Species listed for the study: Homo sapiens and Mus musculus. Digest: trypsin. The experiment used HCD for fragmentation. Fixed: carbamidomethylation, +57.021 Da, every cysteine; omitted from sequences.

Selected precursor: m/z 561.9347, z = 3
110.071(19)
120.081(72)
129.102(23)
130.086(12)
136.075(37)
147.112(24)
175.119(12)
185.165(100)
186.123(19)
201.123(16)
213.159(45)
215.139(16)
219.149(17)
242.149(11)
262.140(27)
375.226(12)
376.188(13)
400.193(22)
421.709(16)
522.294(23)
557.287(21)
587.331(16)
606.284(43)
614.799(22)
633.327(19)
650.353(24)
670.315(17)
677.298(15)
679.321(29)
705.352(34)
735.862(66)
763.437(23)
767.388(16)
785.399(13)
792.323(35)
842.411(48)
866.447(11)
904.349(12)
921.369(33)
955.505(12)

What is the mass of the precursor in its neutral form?
Taking the proton mass 1.00728 off the m/z and then multiplying by 3 gives 1682.782 Da.

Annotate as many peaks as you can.
120.081 [immonium F] | 129.102 [y1-H2O+] | 130.086 [y1-NH3+] | 136.075 [immonium Y] | 147.112 [y1+] | 262.140 [y2+] | 375.226 [y3+] | 376.188 [internal FLD] | 400.193 [b3+] | 522.294 [y4+] | 633.327 [y5-NH3+] | 650.353 [y5+] | 677.298 [b5+] | 763.437 [y6+] | 792.323 [b6+] | 904.349 [b7-NH3+] | 921.369 [b7+]

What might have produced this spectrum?
(+42.01)-SRNYNDELQFLDK (firm)

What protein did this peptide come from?
RNA-splicing ligase RtcB homolog (Rtcb, Q99LF4, Mus musculus), residues 2 to 14.

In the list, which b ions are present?
b3, b5, b6 and b7.